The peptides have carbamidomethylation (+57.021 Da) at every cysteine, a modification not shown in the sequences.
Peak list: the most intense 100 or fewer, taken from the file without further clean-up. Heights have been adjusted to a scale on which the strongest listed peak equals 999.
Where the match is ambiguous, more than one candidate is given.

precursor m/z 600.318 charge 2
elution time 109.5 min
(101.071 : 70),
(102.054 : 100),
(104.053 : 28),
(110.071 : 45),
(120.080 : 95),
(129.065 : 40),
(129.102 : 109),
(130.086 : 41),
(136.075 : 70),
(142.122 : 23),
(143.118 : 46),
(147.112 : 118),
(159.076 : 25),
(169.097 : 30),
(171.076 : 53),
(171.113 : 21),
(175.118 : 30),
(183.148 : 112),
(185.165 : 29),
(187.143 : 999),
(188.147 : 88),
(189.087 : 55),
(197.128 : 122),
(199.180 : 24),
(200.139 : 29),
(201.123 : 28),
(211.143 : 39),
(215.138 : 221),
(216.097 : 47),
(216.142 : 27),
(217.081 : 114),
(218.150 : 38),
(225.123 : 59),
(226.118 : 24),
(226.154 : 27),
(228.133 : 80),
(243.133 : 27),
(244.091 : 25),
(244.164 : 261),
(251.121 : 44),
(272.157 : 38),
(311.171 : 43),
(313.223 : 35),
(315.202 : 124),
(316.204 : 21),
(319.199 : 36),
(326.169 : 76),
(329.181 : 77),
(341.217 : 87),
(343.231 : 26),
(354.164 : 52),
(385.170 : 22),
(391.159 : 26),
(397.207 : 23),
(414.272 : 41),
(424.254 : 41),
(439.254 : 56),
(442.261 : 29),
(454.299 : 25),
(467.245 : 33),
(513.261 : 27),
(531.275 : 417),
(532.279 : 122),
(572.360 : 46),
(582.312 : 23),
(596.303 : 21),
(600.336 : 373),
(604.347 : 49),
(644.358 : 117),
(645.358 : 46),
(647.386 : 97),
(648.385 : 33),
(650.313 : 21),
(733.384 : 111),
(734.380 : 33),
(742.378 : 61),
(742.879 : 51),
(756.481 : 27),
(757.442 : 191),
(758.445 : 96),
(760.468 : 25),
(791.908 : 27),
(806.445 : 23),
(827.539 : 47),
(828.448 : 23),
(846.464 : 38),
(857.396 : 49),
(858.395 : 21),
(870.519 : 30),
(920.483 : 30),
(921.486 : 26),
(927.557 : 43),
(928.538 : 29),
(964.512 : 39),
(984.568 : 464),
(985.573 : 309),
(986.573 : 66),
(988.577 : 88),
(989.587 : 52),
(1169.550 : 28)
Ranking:
* (pyro)-QLEIENFVPK (99%)
Chemical formula: C56H86N12O17
Backbone bonds with an ion: 7 of 9
Precursor neutral mass: 1198.621 Da
Peak assignments:
147.112,y1
244.164,y2
343.231,y3
604.347,y5
733.384,y6
846.464,y7
225.123,b2
354.164,b3
467.245,b4
857.396,b7
129.102,y1-H2O
130.086,y1-NH3
226.154,y2-H2O
828.448,y7-H2O
197.128,a2
326.169,a3
439.254,a4
101.071,imm(Q)
102.054,imm(E)
120.080,imm(F)
858.395,b7+i
Likely co-fragmented peptide: TIGGIIIPDTAK, 2+, precursor 599.86. Ions: b2 215.138, y2 218.150, b3 272.157, b4 329.181, b5 442.261, y5 531.275, y6 644.358, y7 757.442, y10 984.568

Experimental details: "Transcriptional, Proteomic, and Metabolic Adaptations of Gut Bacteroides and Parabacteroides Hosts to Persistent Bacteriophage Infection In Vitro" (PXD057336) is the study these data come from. Protease used: trypsin. Acquisition: HCD on Orbitrap Exploris 480.